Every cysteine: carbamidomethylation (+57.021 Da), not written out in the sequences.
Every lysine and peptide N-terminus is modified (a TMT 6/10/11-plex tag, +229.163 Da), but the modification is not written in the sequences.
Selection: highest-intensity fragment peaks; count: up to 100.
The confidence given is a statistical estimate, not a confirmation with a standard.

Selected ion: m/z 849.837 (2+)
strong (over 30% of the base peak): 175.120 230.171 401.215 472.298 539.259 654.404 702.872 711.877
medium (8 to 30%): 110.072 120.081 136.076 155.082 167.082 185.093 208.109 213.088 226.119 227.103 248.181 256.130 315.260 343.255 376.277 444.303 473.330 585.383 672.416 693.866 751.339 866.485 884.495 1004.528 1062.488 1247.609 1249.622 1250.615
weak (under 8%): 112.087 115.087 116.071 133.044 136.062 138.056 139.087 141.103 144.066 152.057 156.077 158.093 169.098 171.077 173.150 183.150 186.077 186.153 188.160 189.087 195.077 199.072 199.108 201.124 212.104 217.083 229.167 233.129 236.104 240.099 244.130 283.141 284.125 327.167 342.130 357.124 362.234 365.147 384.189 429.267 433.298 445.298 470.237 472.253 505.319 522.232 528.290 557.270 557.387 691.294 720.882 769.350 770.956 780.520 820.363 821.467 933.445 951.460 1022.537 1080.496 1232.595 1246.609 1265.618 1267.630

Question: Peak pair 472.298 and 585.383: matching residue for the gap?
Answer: gap=113.085; residue=leucine or isoleucine (L/I); residue mass=113.084

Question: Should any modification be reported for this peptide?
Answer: Affirmative: phosphorylation on S4, phosphorylation on S7 and phosphorylation on S8.

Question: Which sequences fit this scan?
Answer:
1) LEIS[Phospho]PDS[Phospho]S[Phospho]PER - 0.99

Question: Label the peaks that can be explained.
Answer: 175.120 [y1] | 401.215 [y3] | 343.255 [b1] | 472.298 [b2] | 585.383 [b3] | 158.093 [y1-NH3] | 384.189 [y3-NH3] | 470.237 [y4-H3PO4] | 654.404 [b4-H3PO4] | 866.485 [b6-H3PO4] | 315.260 [a1] | 444.303 [a2] | 557.387 [a3] | 112.087 [imm R-NH3] | 230.171 [tag ion]